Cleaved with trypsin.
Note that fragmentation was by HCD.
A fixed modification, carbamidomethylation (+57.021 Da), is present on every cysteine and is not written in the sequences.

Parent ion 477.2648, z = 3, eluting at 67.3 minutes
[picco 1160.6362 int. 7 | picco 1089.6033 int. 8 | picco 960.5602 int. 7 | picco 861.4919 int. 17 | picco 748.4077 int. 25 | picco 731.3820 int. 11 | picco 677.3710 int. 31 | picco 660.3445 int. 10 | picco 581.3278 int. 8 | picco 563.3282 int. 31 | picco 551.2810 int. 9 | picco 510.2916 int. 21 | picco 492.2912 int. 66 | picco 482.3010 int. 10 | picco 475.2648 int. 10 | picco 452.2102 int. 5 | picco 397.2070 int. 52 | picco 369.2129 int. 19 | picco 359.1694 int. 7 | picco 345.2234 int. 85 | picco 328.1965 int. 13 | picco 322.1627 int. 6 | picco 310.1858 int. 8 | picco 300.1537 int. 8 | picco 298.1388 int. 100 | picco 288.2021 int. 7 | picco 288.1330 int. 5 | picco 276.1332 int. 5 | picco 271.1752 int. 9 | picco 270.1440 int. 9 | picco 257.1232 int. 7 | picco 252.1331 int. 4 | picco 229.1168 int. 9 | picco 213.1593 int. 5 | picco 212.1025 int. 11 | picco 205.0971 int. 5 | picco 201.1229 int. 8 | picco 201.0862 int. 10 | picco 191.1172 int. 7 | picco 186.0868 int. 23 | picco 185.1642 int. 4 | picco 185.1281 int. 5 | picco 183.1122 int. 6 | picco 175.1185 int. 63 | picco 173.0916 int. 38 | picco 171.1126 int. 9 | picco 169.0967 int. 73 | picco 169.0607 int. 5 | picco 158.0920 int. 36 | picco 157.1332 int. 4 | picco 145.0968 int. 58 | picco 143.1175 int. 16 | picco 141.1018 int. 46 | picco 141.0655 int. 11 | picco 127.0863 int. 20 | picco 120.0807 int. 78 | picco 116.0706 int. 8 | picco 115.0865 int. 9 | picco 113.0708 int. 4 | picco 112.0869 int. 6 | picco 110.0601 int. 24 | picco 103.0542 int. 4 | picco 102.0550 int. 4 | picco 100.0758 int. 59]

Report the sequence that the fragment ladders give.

Precursor record: m/z 477.2648 | charge 3+ | neutral mass 1428.773 Da.

In the y series, reading runs from the C-terminus and begins at water plus a proton (19.018):
y1 175.1185: +156.1007 = R
y2 288.2021: +113.0836 = L/I
y3 345.2234: +57.0213 = G
y4 492.2912: +147.0678 = F
y5 563.3282: +71.0370 = A
y6 677.3710: +114.0428 = N
y7 748.4077: +71.0367 = A
y8 861.4919: +113.0842 = L/I
y9 960.5602: +99.0683 = V
y10 1089.6033: +129.0431 = E
y11 1160.6362: +71.0329 = A
The gap from the last y ion to the whole peptide (MH+) is 269.14, which corresponds to a stretch of undetermined residues

b ladder as read from the N-terminus, with a proton (1.007) as the base:
b2 173.0916: +172.0843 = a gap consistent with A + T
b3 270.1440: +97.0524 = P

That gives <172.0843>PAEVLANAFGLR; these steps do not settle the rest. Each L may be isoleucine.

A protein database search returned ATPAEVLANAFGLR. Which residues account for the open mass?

172.0843 = AT (calculated 172.085)
Calculated mass 1428.773 Da; observed 1428.773 Da.

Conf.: confident, 99%
Assignments: Imm-E at 102.06; Imm-R-NH3 at 112.09; Imm-F at 120.08; int PA-CO at 141.10; int GL-CO at 143.12; a2 at 145.10; int LA-CO at 157.13; y1-NH3 at 158.09; int PA at 169.10; int GL at 171.11; b2 at 173.09; y1 at 175.12; int LA at 185.13; int VL-CO at 185.16; int AN at 186.09; int AE at 201.09; int EV-CO at 201.12; int FG at 205.10; int VL at 213.16; int EV at 229.12; b3-H2O at 252.13; int ANA at 257.12; b3 at 270.14; y2-NH3 at 271.18; int AFG at 276.13; y2 at 288.20; int PAE at 298.14; int AEV at 300.15; y3-NH3 at 328.20; y3 at 345.22; int PAEV at 397.21; b5-H2O at 452.21; y4-NH3 at 475.26; y4 at 492.29; int PAEVL at 510.29; b6-H2O at 551.28; y5 at 563.33; int PAEVLA at 581.33; y6-NH3 at 660.34; y6 at 677.37; y7-NH3 at 731.38; y7 at 748.41; y8 at 861.49; y9 at 960.56; y10 at 1089.60; y11 at 1160.64